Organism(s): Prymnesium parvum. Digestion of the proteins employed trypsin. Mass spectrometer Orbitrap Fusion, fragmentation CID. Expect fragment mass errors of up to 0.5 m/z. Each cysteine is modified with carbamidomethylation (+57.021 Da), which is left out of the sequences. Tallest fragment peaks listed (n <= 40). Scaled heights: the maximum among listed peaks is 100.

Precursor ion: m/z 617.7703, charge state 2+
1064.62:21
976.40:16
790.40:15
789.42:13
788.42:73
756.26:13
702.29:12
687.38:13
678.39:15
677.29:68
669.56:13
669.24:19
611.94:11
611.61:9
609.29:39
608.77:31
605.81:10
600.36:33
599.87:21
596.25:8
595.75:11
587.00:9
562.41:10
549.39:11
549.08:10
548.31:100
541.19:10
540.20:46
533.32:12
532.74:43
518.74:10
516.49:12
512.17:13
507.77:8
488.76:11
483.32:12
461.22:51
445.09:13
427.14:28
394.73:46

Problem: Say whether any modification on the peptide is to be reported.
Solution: No, none to report.

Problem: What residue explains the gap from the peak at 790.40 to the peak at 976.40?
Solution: The spacing of 186.00 matches tryptophan (W), whose residue mass is 186.08.

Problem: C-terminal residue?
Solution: Lysine, symbol K.

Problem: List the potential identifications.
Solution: EEWLESPGCK
ID confidence: firm, 99%

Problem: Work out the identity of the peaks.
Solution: {"461.22": "y4", "548.31": "y5", "677.29": "y6", "790.40": "y7", "976.40": "y8", "488.76": "y8²⁺", "445.09": "b3", "687.38": "b5", "427.14": "b3-H2O", "540.20": "b4-H2O", "669.24": "b5-H2O", "756.26": "b6-H2O", "608.77": "precursor-H2O²⁺", "541.19": "b4-H2O iso1", "678.39": "y6 iso1"}